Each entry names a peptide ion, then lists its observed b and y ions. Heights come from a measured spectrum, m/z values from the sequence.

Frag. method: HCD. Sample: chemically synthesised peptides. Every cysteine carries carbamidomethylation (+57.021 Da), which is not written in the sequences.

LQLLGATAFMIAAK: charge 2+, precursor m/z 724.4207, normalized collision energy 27
[147.113,36] y1
[218.150,33] y2
[242.150,866] b2
[289.187,42] y3
[355.234,667] b3
[402.271,24] y4
[468.318,68] b4
[533.312,34] y5
[680.380,28] y6
[751.417,73] y7
[852.465,225] y8
[923.502,140] y9
[980.523,999] y10
[1093.607,526] y11
[1206.692,722] y12

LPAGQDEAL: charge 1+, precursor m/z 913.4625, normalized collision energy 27
[203.139,18] y2
[211.144,164] b2
[282.181,92] b3
[332.182,19] y3
[339.203,61] b4
[447.209,29] y4
[467.261,373] b5
[575.267,69] y5
[582.288,550] b6
[632.289,121] y6
[703.326,59] y7
[711.331,547] b7
[782.368,734] b8
[800.378,999] y8

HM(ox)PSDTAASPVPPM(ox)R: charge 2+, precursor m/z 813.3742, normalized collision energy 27
[285.102,933] b2
[516.260,164] y4
[584.213,79] b5
[671.327,53] y13++
[712.381,63] y6
[744.845,184] y14++
[799.413,52] y7
[870.450,49] y8
[914.367,18] b9
[941.487,48] y9
[1042.535,77] y10
[1110.488,126] b11
[1244.594,20] y12
[1341.647,999] y13
[1488.682,19] y14

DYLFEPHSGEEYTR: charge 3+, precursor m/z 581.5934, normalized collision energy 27
[175.119,34] y1
[279.098,449] b2
[392.182,102] b3
[439.230,19] y3
[489.717,157] y8++
[495.222,14] b8++
[538.244,999] y9++
[539.250,83] b4
[568.273,19] y4
[602.765,117] y10++
[668.293,9] b5
[676.299,721] y11++
[697.315,12] y5
[732.841,785] y12++
[754.337,51] y6
[841.369,105] y7
[978.428,23] y8
[1075.480,105] y9
[1204.523,5] y10

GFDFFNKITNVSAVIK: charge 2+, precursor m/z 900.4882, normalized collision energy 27
[147.113,335] y1
[205.097,81] b2
[260.197,719] y2
[320.124,472] b3
[359.265,279] y3
[430.302,166] y4
[467.193,252] b4
[517.334,361] y5
[536.840,21] y10++
[592.790,86] b10++
[593.861,120] y11++
[614.261,247] b5
[616.403,126] y6
[642.325,232] b11++
[667.396,350] y12++
[685.841,203] b12++
[721.359,290] b13++
[728.304,130] b6
[730.446,202] y7
[740.930,999] y13++
[770.893,275] b14++
[798.443,440] y14++
[827.435,76] b15++
[831.493,912] y8
[856.399,139] b7
[871.977,110] y15++
[944.578,986] y9
[969.483,519] b8
[1070.531,154] b9
[1072.672,440] y10
[1184.573,109] b10
[1186.715,560] y11
[1283.642,248] b11
[1333.784,302] y12
[1370.674,90] b12
[1441.711,245] b13
[1480.852,23] y13
[1540.779,441] b14
[1595.879,25] y14
[1653.864,183] b15

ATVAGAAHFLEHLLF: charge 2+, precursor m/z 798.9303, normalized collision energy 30
[166.086,54] y1
[173.092,94] b2
[272.160,71] b3
[279.170,77] y2
[343.198,91] b4
[400.219,28] b5
[471.256,34] b6
[529.313,81] y4
[542.293,24] b7
[603.307,999] b12++
[627.835,22] y11++
[658.356,23] y5
[659.849,592] b13++
[663.354,43] y12++
[679.352,69] b8
[712.888,50] y13++
[716.391,220] b14++
[771.440,27] y6
[826.421,49] b9
[918.508,31] y7
[939.505,73] b10
[1055.567,66] y8
[1068.547,317] b11
[1126.604,57] y9
[1197.641,27] y10
[1205.606,97] b12
[1254.663,104] y11
[1318.690,33] b13
[1325.700,74] y12
[1424.769,20] y13

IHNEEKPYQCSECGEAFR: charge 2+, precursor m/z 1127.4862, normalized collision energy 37
[175.119,211] y1
[251.150,944] b2
[322.187,33] y2
[365.193,356] b3
[393.224,184] y3
[494.236,190] b4
[579.289,69] y5
[623.278,149] b5
[739.319,159] y6
[751.373,55] b6
[868.362,35] y7
[955.394,109] y8
[1115.424,191] y9
[1243.483,127] y10
[1406.546,82] y11
[1503.599,999] y12
[1631.694,114] y13
[1760.737,44] y14
[1889.779,30] y15

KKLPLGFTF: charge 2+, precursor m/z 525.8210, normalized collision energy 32
[166.086,876] y1
[257.197,167] b2
[267.134,999] y2
[319.223,11] b6++
[370.281,455] b3
[392.758,108] b7++
[414.202,15] y3
[443.281,114] b8++
[467.334,44] b4
[580.418,117] b5
[584.308,18] y5
[637.440,135] b6
[681.361,379] y6
[784.508,560] b7
[794.445,120] y7
[885.556,262] b8
[922.540,84] y8

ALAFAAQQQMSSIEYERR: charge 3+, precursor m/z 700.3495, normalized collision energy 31
[175.119,91] y1
[185.128,554] b2
[256.166,287] b3
[331.220,98] y2
[403.234,39] b4
[474.271,14] b5
[520.262,44] y8++
[585.782,54] y9++
[623.326,53] y4
[649.812,97] y10++
[713.841,206] y11++
[777.870,276] y12++
[813.389,787] y13++
[848.907,999] y14++
[922.441,635] y15++
[957.960,843] y16++
[1014.502,15] y17++
[1039.517,11] y8

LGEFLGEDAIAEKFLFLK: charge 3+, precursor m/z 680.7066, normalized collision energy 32
[147.113,272] y1
[171.113,605] b2
[260.197,265] y2
[300.155,733] b3
[398.260,10] y6++
[407.265,232] y3
[447.224,288] b4
[498.300,61] y8++
[520.349,94] y4
[554.842,65] y9++
[560.308,39] b5
[590.360,148] y10++
[617.329,11] b6
[647.874,150] y11++
[667.418,161] y5
[712.395,100] y12++
[740.906,999] y13++
[746.372,28] b7
[760.885,13] b14++
[795.513,169] y6
[797.448,506] y14++
[817.427,16] b15++
[861.399,14] b8
[870.982,250] y15++
[924.555,192] y7
[932.436,36] b9
[935.503,69] y16++
[964.014,247] y17++
[995.592,614] y8
[1108.677,196] y9
[1179.714,121] y10
[1294.741,120] y11
[1423.783,34] y12
[1480.805,157] y13
[1520.763,17] b14
[1593.889,19] y14

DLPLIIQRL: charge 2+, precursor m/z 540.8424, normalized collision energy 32
[132.102,5] y1
[229.118,78] b2
[288.203,41] y2
[321.719,7] y5++
[326.171,105] b3
[378.261,4] y6++
[416.262,183] y3
[426.787,649] y7++
[439.255,65] b4
[483.329,5] y8++
[529.346,610] y4
[552.339,15] b5
[642.430,999] y5
[755.514,430] y6
[852.567,552] y7

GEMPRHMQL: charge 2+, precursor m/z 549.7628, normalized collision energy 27
[132.102,46] y1
[187.071,215] b2
[260.160,115] y2
[318.112,38] b3
[354.666,34] b6++
[391.211,252] y6++
[420.186,105] b7++
[456.731,383] y7++
[484.215,999] b8++
[521.252,109] y8++
[528.260,31] y4
[571.266,53] b5
[684.361,29] y5
[708.325,274] b6
[781.414,646] y6
[839.365,474] b7
[912.454,152] y7
[967.424,38] b8

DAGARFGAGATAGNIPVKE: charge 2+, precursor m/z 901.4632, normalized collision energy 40
[148.060,24] y1
[187.071,73] b2
[244.093,104] b3
[276.155,999] y2
[315.130,52] b4
[375.224,102] y3
[402.193,37] b9++
[437.712,44] b10++
[471.231,118] b5
[472.277,268] y4
[488.236,78] b11++
[523.754,15] b12++
[552.265,15] b13++
[585.361,14] y5
[618.299,34] b6
[665.829,19] b15++
[675.321,35] b7
[714.355,13] b16++
[746.358,70] b8
[803.379,95] b9
[874.417,168] b10
[975.464,115] b11
[1046.501,45] b12
[1103.523,170] b13
[1217.566,441] b14
[1330.650,32] b15

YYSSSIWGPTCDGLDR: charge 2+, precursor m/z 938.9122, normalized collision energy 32
[175.119,166] y1
[290.146,36] y2
[327.134,154] b2
[414.166,72] b3
[460.251,376] y4
[575.278,39] y5
[588.230,32] b5
[735.309,27] y6
[836.357,22] y7
[933.409,333] y8
[944.415,35] b8
[990.431,850] y9
[1176.510,999] y10
[1289.594,185] y11
[1376.626,135] y12
[1463.658,73] y13
[1550.690,139] y14